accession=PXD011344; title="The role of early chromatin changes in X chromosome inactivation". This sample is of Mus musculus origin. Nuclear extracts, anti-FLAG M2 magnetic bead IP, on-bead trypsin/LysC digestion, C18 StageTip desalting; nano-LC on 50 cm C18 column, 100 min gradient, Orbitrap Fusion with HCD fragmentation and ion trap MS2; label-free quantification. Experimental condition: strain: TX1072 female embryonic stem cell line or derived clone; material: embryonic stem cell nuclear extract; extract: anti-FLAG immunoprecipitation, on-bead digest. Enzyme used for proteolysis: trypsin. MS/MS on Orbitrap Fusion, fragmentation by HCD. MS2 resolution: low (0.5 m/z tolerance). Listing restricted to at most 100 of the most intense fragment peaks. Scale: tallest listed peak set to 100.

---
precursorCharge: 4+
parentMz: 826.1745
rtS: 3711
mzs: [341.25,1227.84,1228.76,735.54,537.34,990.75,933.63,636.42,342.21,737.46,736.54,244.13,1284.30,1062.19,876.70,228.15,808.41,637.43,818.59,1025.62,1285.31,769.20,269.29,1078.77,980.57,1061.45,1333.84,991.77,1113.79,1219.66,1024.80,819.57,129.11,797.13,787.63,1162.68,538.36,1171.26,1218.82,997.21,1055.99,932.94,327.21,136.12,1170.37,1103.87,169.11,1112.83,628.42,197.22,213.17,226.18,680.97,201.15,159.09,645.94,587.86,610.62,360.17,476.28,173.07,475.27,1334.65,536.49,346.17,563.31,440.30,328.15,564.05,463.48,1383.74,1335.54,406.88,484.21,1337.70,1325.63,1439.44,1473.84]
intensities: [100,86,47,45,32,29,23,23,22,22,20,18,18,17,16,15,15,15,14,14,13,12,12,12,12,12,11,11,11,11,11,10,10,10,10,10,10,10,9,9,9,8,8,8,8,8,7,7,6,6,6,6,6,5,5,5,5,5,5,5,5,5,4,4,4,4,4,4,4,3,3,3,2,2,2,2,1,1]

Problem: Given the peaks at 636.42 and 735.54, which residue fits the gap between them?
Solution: That is a gap of 99.12, so it matches valine (V) (residue mass 99.07).

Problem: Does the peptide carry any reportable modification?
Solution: The answer is no.

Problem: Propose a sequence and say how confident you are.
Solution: INVVNNHQAKQNLYDLDEDDDIVVPVPPK
Confidence: 0.99
Not ruled out: nothing close

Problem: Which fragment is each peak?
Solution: 341.25 = y3 | 1227.84 = b21^2+ | 735.54 = y7 | 537.34 = y5 | 990.75 = b17^2+ | 636.42 = y6 | 737.46 = b13^2+ | 736.54 = y7 iso1 | 244.13 = y2 | 1284.30 = b22^2+ | 876.70 = b15^2+ | 228.15 = b2 | 1025.62 = y27^3+ | 269.29 = y5^2+ | 1078.77 = y10 | 1333.84 = b23^2+ | 129.11 = y1-H2O | 538.36 = y5 iso1 | 932.94 = b16^2+ | 327.21 = b3 | 136.12 = imm. Y | 1170.37 = b20^2+ | 1112.83 = b19^2+ | 226.18 = y2-H2O | 680.97 = b12^2+ | 440.30 = y4 | 1473.84 = b13

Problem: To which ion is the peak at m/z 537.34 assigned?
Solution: That peak, m/z 537.34, is y5: the last 5 residues (PVPPK), charge 1+.

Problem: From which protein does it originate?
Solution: Polymerase delta-interacting protein 3 (Poldip3, Q8BG81), residues 169 to 197.

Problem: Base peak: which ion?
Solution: m/z 341.25 corresponds to y3, i.e. the last 3 residues (PPK), charge 1+.

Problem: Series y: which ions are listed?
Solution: y2, y3, y4, y5, y6, y7, y10 and y27.